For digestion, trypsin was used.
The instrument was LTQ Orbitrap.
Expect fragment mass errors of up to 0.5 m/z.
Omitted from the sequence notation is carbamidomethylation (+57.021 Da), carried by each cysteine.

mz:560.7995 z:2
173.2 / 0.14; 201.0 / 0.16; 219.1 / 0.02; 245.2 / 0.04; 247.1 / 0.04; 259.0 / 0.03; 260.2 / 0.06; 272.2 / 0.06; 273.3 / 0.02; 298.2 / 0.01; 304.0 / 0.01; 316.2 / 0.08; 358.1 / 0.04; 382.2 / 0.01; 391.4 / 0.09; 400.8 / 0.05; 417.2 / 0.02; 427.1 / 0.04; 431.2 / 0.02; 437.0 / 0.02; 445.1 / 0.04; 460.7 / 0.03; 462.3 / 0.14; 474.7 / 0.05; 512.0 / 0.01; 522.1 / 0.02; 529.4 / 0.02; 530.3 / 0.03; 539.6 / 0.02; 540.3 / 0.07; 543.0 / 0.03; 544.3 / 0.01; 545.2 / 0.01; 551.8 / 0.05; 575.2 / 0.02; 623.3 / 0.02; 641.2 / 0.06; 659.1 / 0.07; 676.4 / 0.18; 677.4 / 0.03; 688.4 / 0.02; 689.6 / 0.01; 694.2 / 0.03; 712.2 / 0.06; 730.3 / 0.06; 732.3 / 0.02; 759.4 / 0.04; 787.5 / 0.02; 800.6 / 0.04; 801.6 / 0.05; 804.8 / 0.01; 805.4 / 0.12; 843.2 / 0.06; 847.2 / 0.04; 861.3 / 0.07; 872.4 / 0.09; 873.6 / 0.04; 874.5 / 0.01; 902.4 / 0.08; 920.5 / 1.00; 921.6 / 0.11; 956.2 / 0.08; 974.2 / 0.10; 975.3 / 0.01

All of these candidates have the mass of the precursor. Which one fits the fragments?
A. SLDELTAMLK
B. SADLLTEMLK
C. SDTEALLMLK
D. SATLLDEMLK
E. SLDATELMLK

Answer: A (SLDELTAMLK).

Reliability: 99%
Annotation:
173.2: a2
201.0: b2
260.2: y2
316.2: b3
391.4: y3
417.2: a4
445.1: b4
462.3: y4
530.3: a5
540.3: b5-H2O
551.8: parent-H2O++
676.4: y6
677.4: y6 M+1
730.3: b7
805.4: y7
861.3: b8
902.4: y8-H2O
920.5: y8
921.6: y8 M+1